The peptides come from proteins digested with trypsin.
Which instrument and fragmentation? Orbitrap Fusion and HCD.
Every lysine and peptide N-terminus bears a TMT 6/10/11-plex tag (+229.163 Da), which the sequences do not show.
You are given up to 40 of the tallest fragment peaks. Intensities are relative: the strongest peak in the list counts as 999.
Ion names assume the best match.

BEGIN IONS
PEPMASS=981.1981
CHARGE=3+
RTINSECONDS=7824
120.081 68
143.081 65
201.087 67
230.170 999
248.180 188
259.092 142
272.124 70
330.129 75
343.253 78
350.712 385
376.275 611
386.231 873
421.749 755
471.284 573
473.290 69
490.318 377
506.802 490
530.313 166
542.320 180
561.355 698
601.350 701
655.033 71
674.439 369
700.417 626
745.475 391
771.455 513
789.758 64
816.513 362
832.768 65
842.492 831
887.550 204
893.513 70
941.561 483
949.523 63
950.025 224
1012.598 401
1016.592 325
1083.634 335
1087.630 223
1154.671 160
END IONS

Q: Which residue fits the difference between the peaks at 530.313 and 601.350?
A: Subtraction gives 71.037, which matches the residue mass of alanine (A) (71.037).

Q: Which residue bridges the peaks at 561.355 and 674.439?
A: The distance between the peaks is 113.084, which fits the residue mass of leucine or isoleucine (L/I), 113.084.

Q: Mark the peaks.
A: y1 +K 376.28 | y2 +N 490.32 | y3 +A 561.36 | y4 +L 674.44 | y5 +A 745.48 | y6 +A 816.51 | y7 +A 887.55 | y8 +E 1016.59 | y9 +A 1087.63 | b4 530.31 | b5 +A 601.35 | b6 +V 700.42 | b7 +A 771.46 | b8 +A 842.49 | b9 +V 941.56 | b10 +A 1012.60 | b11 +A 1083.63 | b12 +A 1154.67 | y2-NH3 473.29 | int. AA 143.08 | int. AE 201.09 | int. EE 259.09 | int. AAE 272.12 | int. AEE 330.13 | cleaved tag 230.17

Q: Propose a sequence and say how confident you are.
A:
1. GTAAAVAAVAAAEEEANQAEAAALANK 0.90

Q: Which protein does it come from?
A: LD07342p (mip130, Q9W542), residues 257 to 283.

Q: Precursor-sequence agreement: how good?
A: Calc. m/z 981.1926, error +5.7 ppm.

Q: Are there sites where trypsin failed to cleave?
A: It has none.

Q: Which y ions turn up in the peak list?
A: y1, y2, y3, y4, y5, y6, y7, y8 and y9.